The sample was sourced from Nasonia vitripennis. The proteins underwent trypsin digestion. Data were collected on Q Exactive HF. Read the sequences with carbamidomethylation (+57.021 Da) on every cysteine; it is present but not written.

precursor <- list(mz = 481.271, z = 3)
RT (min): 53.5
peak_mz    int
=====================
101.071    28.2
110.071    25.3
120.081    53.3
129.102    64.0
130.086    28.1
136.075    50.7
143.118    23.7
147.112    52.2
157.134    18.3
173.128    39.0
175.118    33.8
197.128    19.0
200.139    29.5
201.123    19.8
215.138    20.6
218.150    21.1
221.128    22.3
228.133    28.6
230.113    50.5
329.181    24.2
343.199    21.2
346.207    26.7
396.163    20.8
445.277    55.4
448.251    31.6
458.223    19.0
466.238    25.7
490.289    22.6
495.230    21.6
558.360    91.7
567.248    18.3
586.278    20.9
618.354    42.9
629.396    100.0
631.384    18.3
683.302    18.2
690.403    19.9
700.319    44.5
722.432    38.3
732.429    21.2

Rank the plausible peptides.
1) TQIDQNLALVQAK 0.99

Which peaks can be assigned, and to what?
629.396 = y6+; 558.360 = y5+; 129.102 = y1-H2O+; 445.277 = y4+; 147.112 = y1+; 230.113 = b2+; 700.319 = b6+; 200.139 = y2-H2O+; 228.133 = internal-NL; 101.071 = imm(Q); 130.086 = y1-NH3+; 346.207 = y3+; 329.181 = y3-NH3+; 343.199 = b3+; 218.150 = y2+; 586.278 = b5+; 201.123 = y2-NH3+; 458.223 = b4+; 683.302 = b6-NH3+

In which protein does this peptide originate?
Reticulon-like protein (A0A7M7T9Y5), residues 608 to 620 (not unique: other genes encoding it, 9).

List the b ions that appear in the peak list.
b2, b3, b4, b5 and b6.

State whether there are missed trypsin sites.
None were missed.